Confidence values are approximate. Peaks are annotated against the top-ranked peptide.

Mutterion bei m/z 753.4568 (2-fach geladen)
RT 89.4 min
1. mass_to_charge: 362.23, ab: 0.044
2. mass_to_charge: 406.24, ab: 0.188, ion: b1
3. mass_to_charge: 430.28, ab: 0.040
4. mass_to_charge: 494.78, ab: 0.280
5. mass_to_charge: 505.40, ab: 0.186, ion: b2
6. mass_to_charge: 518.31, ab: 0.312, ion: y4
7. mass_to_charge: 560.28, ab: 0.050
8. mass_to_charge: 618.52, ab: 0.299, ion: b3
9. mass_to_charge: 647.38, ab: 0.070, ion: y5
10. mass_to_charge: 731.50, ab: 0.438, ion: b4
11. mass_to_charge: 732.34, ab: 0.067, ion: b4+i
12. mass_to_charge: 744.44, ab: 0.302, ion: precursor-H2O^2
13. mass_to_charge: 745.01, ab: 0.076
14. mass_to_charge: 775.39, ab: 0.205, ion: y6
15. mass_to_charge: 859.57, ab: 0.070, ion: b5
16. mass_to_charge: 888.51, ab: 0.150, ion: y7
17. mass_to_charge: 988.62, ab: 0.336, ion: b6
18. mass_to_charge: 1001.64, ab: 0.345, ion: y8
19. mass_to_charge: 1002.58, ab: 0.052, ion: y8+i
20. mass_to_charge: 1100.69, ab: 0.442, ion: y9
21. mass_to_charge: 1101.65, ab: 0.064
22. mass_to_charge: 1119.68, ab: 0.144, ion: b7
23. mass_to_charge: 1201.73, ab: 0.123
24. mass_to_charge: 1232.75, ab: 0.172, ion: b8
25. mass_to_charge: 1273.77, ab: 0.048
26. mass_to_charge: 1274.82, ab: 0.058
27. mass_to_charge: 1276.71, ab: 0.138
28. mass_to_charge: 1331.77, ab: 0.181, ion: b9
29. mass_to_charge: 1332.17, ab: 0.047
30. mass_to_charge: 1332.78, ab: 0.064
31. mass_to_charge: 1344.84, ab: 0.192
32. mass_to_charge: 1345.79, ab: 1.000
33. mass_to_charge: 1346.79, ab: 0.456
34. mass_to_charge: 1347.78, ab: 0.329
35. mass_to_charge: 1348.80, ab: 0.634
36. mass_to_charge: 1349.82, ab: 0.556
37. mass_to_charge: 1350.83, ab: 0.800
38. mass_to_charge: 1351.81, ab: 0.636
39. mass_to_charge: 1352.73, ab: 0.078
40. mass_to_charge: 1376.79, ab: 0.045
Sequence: [TMTpro]-TVLIQEMIVR [99%]
Elemental formula: C61[13C]7H121N15[15N]2O18S
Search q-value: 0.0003
Protein: ATP synthase subunit beta (atpD, A0A291QFM2)
Species: Streptomyces formicae
Observed mass: 1504.899 Da
Order not shown by the fragments: none

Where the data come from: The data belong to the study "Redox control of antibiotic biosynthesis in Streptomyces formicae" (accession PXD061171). The sample was sourced from Streptomyces formicae. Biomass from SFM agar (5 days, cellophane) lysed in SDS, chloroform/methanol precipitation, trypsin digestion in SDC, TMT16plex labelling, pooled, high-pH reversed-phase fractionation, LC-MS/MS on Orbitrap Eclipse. Experimental condition: material: whole-cell biomass; medium: SFM agar; time: 5 days growth. Protein cleavage by trypsin. Fragmentation: CID; instrument: Orbitrap Eclipse. Low-resolution MS/MS; allow 0.5 m/z on fragment masses.